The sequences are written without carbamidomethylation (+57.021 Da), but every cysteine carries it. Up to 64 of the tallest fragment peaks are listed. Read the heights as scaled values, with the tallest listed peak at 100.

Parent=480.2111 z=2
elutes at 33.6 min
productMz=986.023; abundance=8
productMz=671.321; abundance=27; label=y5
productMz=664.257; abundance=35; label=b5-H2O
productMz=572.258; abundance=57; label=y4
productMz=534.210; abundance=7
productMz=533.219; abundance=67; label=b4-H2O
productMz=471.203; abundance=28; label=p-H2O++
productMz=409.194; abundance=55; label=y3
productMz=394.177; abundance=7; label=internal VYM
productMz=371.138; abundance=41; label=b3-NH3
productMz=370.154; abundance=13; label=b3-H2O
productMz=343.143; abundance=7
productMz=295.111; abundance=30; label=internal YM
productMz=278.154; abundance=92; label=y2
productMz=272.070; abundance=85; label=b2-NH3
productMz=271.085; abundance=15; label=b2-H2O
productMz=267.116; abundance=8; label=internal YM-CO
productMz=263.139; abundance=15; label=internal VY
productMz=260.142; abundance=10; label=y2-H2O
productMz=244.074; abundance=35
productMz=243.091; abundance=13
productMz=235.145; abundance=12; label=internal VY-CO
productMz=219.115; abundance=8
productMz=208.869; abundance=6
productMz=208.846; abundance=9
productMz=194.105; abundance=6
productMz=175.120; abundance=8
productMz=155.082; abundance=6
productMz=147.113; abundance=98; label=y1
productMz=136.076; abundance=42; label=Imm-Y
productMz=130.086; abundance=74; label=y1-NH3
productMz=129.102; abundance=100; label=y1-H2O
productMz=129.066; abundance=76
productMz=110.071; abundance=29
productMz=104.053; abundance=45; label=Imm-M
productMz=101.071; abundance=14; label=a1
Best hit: QCVYMMK
Conf.: very high, 99%
Next best: none
PTMs: only the fixed ones; Chemical formula: C40H66N10O11S3; Calculated monoisotopic mass: 958.4075 Da; Precursor error: +0.2 ppm; Backbone bonds with an ion: 5 of 6; Neutral mass: 958.408 Da

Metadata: Sample species: Homo sapiens. Sample details: run type: fraction series; material: kidney cortex biopsy, pooled; fraction: gel slice 03. The proteins underwent trypsin digestion. Instrument of acquisition: Q Exactive HF.